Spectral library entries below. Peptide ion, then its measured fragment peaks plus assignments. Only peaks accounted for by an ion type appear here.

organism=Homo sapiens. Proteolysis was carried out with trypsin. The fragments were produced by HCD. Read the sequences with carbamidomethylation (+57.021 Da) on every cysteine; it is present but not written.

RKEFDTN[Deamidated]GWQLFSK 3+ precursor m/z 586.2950
#1 120.081 Th, 84 <immonium F>
#2 129.103 Th, 26 <y1-H2O>
#3 130.087 Th, 7 <y1-NH3>
#4 147.113 Th, 20 <y1>
#5 159.092 Th, 59 <immonium W>
#6 216.135 Th, 9 <y2-H2O>
#7 217.098 Th, 18 <int(FS-H2O)>
#8 234.147 Th, 38 <y2>
#9 235.107 Th, 10 <int(FS)>
#10 242.153 Th, 5 <int(QL)>
#11 263.103 Th, 17 <int(FD)>
#12 338.676 Th, 8 <b5++>
#13 380.195 Th, 10 <b6-H2O++>
#14 381.215 Th, 43 <y3>
#15 437.708 Th, 5 <b7-H2O++>
#16 446.716 Th, 34 <b7++>
#17 494.300 Th, 40 <y4>
#18 561.317 Th, 10 <b4>
#19 604.344 Th, 5 <y5-H2O>
#20 605.332 Th, 18 <y5-NH3>
#21 622.360 Th, 37 <y5>
#22 658.334 Th, 8 <b5-H2O>
#23 676.343 Th, 36 <b5>
#24 688.839 Th, 8 <b11++>
#25 759.379 Th, 8 <b6-H2O>
#26 777.400 Th, 7 <b6>
#27 808.439 Th, 24 <y6>
#28 865.459 Th, 100 <y7>
#29 949.443 Th, 8 <b8>
#30 980.488 Th, 44 <y8>
Estimated confidence: 0.99

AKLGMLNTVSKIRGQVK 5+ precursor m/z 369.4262
#1 129.103 Th, 100 <y1-H2O>
#2 130.087 Th, 26 <y1-NH3>
#3 147.113 Th, 26 <y1>
#4 183.113 Th, 22 <b2-NH3>
#5 200.140 Th, 5 <b2>
#6 216.134 Th, 4 <y4++>
#7 295.212 Th, 5 <b3-H2O>
#8 299.209 Th, 4 <int(KLG)>
#9 350.728 Th, 6 <y6++>
#10 372.569 Th, 4 <y10+++>
#11 414.778 Th, 11 <y7++>
#12 430.250 Th, 14 <int(KLGM)>
#13 431.261 Th, 12 <y4>
#14 449.288 Th, 4 <y8-H2O++>
#15 449.781 Th, 10 <y8-NH3++>
#16 458.294 Th, 95 <y8++>
#17 498.821 Th, 4 <y9-H2O++>
#18 501.288 Th, 22 <b5>
#19 507.828 Th, 55 <y9++>
#20 558.351 Th, 38 <y10++>
#21 587.367 Th, 4 <y5>
#22 606.370 Th, 5 <y11-H2O++>
#23 606.861 Th, 17 <y11-NH3++>
#24 615.374 Th, 25 <y11++>
#25 683.424 Th, 5 <y6-NH3>
#26 700.445 Th, 19 <y6>
#27 828.539 Th, 6 <y7>
#28 915.581 Th, 30 <y8>
Estimated confidence: 0.99

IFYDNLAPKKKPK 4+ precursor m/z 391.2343
#1 120.082 Th, 100 <immonium F>
#2 129.103 Th, 43 <y1-H2O>
#3 136.076 Th, 72 <immonium Y>
#4 147.114 Th, 5 <y1>
#5 157.134 Th, 4 <int(LA-CO)>
#6 185.129 Th, 2 <int(LA)>
#7 200.140 Th, 4 <int(NL-CO)>
#8 226.156 Th, 33 <y2-H2O>
#9 228.135 Th, 5 <int(NL)>
#10 230.078 Th, 16 <int(DN)>
#11 233.166 Th, 43 <a2>
#12 244.167 Th, 36 <y2>
#13 251.104 Th, 5 <int(YD-CO)>
#14 257.199 Th, 13 <int(KK)>
#15 261.161 Th, 26 <b2>
#16 279.100 Th, 8 <int(YD)>
#17 283.145 Th, 36 <int(FY-CO)>
#18 306.218 Th, 3 <y5-NH3++>
#19 311.141 Th, 6 <int(FY)>
#20 314.730 Th, 5 <y5++>
#21 343.163 Th, 15 <int(DNL)>
#22 354.252 Th, 45 <y3-H2O>
#23 363.257 Th, 73 <y6++>
#24 372.262 Th, 11 <y3>
#25 385.295 Th, 3 <int(KKK)>
#26 393.141 Th, 12 <int(YDN)>
#27 398.776 Th, 46 <y7++>
#28 414.198 Th, 2 <int(DNLA)>
#29 424.225 Th, 4 <b3>
#30 426.167 Th, 6 <int(FYD)>
#31 434.593 Th, 4 <y11+++>
#32 455.317 Th, 10 <y8++>
#33 482.347 Th, 19 <y4-H2O>
#34 500.358 Th, 22 <y4>
#35 503.827 Th, 8 <y9-NH3++>
#36 506.225 Th, 4 <int(YDNL)>
#37 512.340 Th, 13 <y9++>
#38 539.251 Th, 8 <b4>
#39 560.849 Th, 11 <y10-H2O++>
#40 561.342 Th, 32 <y10-NH3++>
#41 569.853 Th, 62 <y10++>
#42 625.297 Th, 3 <a5>
#43 628.453 Th, 15 <y5>
#44 636.268 Th, 6 <b5-NH3>
#45 642.381 Th, 10 <y11-H2O++>
#46 642.876 Th, 23 <y11-NH3++>
#47 651.384 Th, 31 <y11++>
#48 653.295 Th, 18 <b5>
#49 725.507 Th, 40 <y6>
#50 766.380 Th, 4 <b6>
#51 796.545 Th, 9 <y7>
Estimated confidence: 0.99